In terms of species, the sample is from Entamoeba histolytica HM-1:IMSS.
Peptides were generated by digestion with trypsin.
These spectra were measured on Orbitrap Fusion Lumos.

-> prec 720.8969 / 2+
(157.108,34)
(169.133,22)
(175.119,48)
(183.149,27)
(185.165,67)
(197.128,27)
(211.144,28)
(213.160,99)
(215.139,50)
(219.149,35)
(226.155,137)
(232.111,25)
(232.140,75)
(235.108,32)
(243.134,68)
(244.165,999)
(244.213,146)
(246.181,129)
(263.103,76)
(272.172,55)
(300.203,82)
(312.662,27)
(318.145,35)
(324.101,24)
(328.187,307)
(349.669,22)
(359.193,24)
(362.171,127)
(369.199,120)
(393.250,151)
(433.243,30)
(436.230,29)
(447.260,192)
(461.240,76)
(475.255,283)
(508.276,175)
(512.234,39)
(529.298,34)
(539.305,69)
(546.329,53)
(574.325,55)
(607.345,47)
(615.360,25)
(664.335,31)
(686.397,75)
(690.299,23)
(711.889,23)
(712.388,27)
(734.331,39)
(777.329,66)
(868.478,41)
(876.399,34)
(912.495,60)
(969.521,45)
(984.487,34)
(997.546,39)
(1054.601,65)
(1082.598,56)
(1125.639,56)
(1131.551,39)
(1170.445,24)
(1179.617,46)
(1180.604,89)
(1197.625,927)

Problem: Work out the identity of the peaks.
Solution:
mz,ion
244.165,y2 +PK
359.193,y3 +D
529.298,y5 +GL
615.360,b5
686.397,b6 +A
912.495,b8 +PE
969.521,b9 +G
1082.598,b10 +L
1197.625,b11 +D
226.155,y2-H2O
369.199,y7-H2O²⁺
1179.617,b11-H2O
1180.604,b11-NH3
1054.601,a10
711.889,p-H2O²⁺
712.388,p-NH3²⁺
169.133,internal-PV-CO
197.128,internal-PV
433.243,internal-VYVA
512.234,internal-PEGLD

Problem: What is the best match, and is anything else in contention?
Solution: RPVYVAPEGLDPK (firm)

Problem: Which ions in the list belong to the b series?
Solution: b5, b6, b8, b9, b10 and b11.

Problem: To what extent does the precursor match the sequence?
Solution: Referenced to the computed m/z of 720.8959, the error is +1.4 ppm.

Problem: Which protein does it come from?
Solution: Calponin homology domain protein, putative (EHI_199000, C4LWU6), residues 329 to 341.